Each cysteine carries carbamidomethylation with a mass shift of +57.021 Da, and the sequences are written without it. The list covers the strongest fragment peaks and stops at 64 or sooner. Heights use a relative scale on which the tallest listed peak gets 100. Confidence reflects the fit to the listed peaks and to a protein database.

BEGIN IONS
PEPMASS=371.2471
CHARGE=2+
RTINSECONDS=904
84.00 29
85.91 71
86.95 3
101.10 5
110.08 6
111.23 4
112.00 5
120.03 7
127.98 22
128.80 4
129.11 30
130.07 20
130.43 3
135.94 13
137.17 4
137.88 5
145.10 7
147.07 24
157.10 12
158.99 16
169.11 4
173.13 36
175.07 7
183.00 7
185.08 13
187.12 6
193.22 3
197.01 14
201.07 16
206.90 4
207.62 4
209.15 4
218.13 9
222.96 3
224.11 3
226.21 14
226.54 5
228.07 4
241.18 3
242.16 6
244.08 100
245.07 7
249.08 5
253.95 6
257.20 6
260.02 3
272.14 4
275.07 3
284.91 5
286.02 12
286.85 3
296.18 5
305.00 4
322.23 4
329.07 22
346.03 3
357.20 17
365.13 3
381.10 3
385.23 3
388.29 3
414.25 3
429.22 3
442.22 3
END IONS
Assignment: IASLIPK
Match probability: 90%
Molecular formula: C35H64N8O9
Monoisotopic mass: 740.4796 Da
Intensity explained: 32%
Bond coverage: 4 of 6
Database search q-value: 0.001
Species: Homo sapiens
Neutral mass: 740.480 Da
Residues whose order the peaks leave open: I1-A2, I5-P6
Annotation: y1 (147.07), y3 (357.20), b2 (185.08), b3 (272.14), b4 (385.23), y1-18 (129.11), y2-18 (226.21), a2 (157.10), y2 or a3 (244.08)

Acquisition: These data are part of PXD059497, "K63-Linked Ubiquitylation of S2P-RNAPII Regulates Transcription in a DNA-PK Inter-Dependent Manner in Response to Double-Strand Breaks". The sample was taken from Homo sapiens. The sample: strain: U2OS; material: cell lysate immunoprecipitate; treatment: untreated control; antibody: control IgG; extract: immunoprecipitation, on-bead digestion. Proteins were proteolysed with trypsin. Mass spectrometer: Orbitrap Fusion Lumos. Fragmentation method: HCD. The fragment scans are low resolution (about ±0.5 m/z).